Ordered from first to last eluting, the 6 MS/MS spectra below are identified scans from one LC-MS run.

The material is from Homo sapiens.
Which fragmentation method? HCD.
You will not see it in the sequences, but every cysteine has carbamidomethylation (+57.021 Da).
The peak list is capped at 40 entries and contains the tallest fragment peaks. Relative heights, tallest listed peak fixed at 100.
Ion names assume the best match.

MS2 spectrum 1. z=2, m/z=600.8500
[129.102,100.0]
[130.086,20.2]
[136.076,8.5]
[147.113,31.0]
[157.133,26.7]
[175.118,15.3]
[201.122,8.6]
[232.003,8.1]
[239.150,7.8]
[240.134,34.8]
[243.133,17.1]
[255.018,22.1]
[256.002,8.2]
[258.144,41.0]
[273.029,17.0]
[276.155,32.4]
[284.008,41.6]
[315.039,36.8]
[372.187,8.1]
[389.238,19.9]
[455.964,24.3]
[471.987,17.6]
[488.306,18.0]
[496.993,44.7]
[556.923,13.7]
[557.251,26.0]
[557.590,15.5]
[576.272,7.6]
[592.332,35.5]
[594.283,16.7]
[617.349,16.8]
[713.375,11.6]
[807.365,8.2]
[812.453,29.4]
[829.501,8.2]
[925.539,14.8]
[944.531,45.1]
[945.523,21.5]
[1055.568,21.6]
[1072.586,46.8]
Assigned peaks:
147.113	y1
276.155	y2
389.238	y3
488.306	y4
617.349	y5
829.501	y7
944.531	y8
1072.586	y9
372.187	b3
713.375	b6
812.453	b7
925.539	b8
129.102	y1-H2O
130.086	y1-NH3
258.144	y2-H2O
1055.568	y9-NH3
239.150	b2-H2O
240.134	b2-NH3
592.332	precursor-NH3 2+
243.133	internal IE
Potential peptides:
1. KQDVIEVIEK (prob. 0.90)
From protein: DNA-directed RNA polymerase II subunit RPB1 (POLR2A, P24928)
Location: 710-719

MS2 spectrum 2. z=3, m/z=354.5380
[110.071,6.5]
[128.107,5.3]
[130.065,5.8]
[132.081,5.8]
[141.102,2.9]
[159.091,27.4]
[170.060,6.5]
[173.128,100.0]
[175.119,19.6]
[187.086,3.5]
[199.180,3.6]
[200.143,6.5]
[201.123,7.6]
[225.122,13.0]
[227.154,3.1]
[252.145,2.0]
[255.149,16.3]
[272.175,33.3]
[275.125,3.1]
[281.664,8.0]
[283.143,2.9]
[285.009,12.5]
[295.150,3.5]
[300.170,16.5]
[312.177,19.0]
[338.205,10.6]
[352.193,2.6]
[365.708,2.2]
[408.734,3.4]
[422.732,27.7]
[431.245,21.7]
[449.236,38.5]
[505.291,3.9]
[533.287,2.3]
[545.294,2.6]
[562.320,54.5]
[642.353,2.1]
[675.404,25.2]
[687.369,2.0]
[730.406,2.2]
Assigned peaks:
175.119	y1
312.177	y2
449.236	y3
225.122	y3 2+
562.320	y4
281.664	y4 2+
675.404	y5
338.205	y5 2+
431.245	y6 2+
201.123	b2
295.150	y2-NH3
545.294	y4-NH3
422.732	y6-NH3 2+
173.128	a2
272.175	internal LW-CO
275.125	internal HH
300.170	internal LW
110.071	Imm-H
159.091	Imm-W
Potential peptides:
1. SLWLIHHR (prob. 0.99)

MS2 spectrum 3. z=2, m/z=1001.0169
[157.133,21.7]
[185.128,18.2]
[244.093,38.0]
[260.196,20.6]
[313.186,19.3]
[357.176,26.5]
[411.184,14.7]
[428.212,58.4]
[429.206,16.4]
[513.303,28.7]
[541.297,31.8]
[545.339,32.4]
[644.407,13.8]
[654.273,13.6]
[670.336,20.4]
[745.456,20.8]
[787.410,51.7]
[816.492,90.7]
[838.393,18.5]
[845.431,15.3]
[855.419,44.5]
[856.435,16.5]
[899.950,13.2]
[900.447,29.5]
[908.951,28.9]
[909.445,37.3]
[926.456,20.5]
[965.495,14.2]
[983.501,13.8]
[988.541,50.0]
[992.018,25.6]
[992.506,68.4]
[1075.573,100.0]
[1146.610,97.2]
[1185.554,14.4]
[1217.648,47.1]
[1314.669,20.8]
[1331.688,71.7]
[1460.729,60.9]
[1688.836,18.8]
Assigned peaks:
260.196	y2
545.339	y4
644.407	y5
745.456	y6
816.492	y7
988.541	y9
1075.573	y10
1146.610	y11
1217.648	y12
1331.688	y13
1460.729	y14
787.410	y15 2+
1688.836	y16
908.951	y17 2+
965.495	y18 2+
185.128	b2
313.186	b3
428.212	b4
541.297	b5
670.336	b6
855.419	b8
926.456	b9
1314.669	y13-NH3
899.950	y17-H2O 2+
900.447	y17-NH3 2+
411.184	b4-NH3
838.393	b8-NH3
157.133	a2
513.303	a5
992.018	precursor-H2O 2+
992.506	precursor-NH3 2+
244.093	internal QD
357.176	internal LQD
Potential peptides:
1. ALQDLENAASGDATVRQ(deam)KI (prob. 0.99)
From protein: Regulation of nuclear pre-mRNA domain-containing protein 1B (RPRD1B, Q9NQG5)
Location: 183-201

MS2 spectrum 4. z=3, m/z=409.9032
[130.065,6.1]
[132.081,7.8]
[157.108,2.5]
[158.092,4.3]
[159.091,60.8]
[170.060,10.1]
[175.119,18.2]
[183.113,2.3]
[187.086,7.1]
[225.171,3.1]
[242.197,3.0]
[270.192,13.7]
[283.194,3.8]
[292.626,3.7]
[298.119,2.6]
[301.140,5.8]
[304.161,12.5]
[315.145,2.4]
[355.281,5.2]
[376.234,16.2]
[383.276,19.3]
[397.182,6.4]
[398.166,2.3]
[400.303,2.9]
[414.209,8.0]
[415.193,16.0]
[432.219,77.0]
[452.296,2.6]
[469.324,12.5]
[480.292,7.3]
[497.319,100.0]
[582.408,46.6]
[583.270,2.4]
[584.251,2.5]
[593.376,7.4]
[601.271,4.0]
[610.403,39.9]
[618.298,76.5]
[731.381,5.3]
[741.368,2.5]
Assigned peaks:
175.119	y1
304.161	y2
432.219	y3
618.298	y4
731.381	y5
270.192	b2
383.276	b3
497.319	b4
610.403	b5
157.108	y1-H2O
158.092	y1-NH3
414.209	y3-H2O
415.193	y3-NH3
601.271	y4-NH3
301.140	y4-NH3 2+
480.292	b4-NH3
593.376	b5-NH3
242.197	a2
355.281	a3
469.324	a4
582.408	a5
315.145	internal WQ
159.091	Imm-W
Potential peptides:
1. RLLNIWQER (prob. 0.99)
From protein: Regulation of nuclear pre-mRNA domain-containing protein 1B (RPRD1B, Q9NQG5)
Location: 106-114

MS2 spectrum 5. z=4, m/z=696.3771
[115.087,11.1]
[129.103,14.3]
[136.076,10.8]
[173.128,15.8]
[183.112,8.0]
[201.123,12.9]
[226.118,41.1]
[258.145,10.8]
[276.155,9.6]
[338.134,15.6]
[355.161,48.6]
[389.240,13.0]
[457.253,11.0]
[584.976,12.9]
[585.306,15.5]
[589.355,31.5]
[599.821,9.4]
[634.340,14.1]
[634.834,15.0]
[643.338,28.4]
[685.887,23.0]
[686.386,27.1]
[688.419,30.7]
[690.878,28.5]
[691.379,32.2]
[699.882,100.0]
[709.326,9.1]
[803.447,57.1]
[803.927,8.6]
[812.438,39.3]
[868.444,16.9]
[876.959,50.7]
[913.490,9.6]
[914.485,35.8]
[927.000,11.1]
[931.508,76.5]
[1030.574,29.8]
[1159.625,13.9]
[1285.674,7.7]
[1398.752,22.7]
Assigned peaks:
276.155	y2
389.240	y3
589.355	y5
688.419	y6
803.447	y7
931.508	y8
1030.574	y9
1159.625	y10
599.821	b12 2+
1285.674	b13
643.338	b13 2+
1398.752	b14
699.882	b14 2+
812.438	b16 2+
876.959	b17 2+
584.976	b17 3+
129.103	y1-H2O
258.145	y2-H2O
913.490	y8-H2O
914.485	y8-NH3
457.253	y8-H2O 2+
634.340	b13-H2O 2+
634.834	b13-NH3 2+
690.878	b14-H2O 2+
691.379	b14-NH3 2+
803.927	b16-NH3 2+
868.444	b17-NH3 2+
173.128	internal TV-CO
183.112	internal TV-H2O
201.123	internal TV
226.118	internal PQ
355.161	internal PQE
585.306	b17 3+ 13C
Potential peptides:
1. ASGDATVRQKIASLPQEVQDVSLLEK (prob. 0.90)
From protein: Regulation of nuclear pre-mRNA domain-containing protein 1B (RPRD1B, Q9NQG5)
Location: 191-216

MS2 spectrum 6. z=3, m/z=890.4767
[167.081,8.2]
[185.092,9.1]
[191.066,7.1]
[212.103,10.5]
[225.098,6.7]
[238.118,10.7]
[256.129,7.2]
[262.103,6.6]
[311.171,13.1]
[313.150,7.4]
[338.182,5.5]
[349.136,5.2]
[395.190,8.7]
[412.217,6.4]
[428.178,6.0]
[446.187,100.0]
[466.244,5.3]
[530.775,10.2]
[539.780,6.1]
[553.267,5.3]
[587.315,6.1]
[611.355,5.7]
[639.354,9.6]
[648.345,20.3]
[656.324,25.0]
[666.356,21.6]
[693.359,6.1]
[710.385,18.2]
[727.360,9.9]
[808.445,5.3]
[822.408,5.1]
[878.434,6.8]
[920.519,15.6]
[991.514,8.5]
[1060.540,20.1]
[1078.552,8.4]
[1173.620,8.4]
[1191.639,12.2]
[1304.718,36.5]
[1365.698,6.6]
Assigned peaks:
191.066	y2
262.103	y3
349.136	y4
446.187	y5
656.324	y7
727.360	y8
1365.698	y15
225.098	b2
338.182	b3
466.244	b4
553.267	b5
666.356	b6
878.434	b8
991.514	b9
1078.552	b10
539.780	b10 2+
1191.639	b11
1304.718	b12
428.178	y5-H2O
648.345	b6-H2O
1060.540	b10-H2O
530.775	b10-H2O 2+
1173.620	b11-H2O
587.315	b11-H2O 2+
167.081	internal PS-H2O
185.092	internal PS
212.103	internal PN
238.118	internal PSA-H2O
256.129	internal PSA
311.171	internal PNV
313.150	internal PSAG
412.217	internal PNVT
Potential peptides:
1. SHIQSLPDLSLLPNVTGGLAPLPSAGD (prob. 0.99)
From protein: Regulation of nuclear pre-mRNA domain-containing protein 1B (RPRD1B, Q9NQG5)
Location: 295-321